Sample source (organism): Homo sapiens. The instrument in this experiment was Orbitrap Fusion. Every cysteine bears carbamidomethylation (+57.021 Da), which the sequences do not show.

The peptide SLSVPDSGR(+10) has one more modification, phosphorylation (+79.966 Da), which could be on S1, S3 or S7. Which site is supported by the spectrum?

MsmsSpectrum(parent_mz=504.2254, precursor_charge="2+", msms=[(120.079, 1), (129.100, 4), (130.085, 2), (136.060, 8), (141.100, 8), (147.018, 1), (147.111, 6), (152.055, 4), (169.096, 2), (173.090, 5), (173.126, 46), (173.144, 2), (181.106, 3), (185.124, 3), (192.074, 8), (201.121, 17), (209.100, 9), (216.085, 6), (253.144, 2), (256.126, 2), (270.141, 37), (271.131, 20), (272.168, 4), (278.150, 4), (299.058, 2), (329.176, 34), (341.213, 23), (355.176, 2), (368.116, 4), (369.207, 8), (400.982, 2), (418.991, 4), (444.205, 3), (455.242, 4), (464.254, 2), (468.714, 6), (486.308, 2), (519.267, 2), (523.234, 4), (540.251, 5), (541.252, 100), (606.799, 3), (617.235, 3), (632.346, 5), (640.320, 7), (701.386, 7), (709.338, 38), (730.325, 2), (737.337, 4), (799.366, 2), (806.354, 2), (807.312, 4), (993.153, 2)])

SLS(ph)VPDSGR(+10), with S3 as the site. Putting the modification on S3 matches b2 at 201.121 and y7 at 807.312; putting it on S1 does not. S3 fits y5(2+) at 271.131, y3 at 329.176 and y5 at 541.252; the alternative, S7, fails to.

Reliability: confident
Interpreted peaks:
  173.126 a2
  185.124 y1
  201.121 b2
  270.141 b3-H3PO4
  271.131 y5(2+)
  329.176 y3
  355.176 y7-H3PO4(2+)
  368.116 b3
  369.207 b4-H3PO4
  444.205 y4
  541.252 y5
  640.320 y6
  709.338 y7-H3PO4
  807.312 y7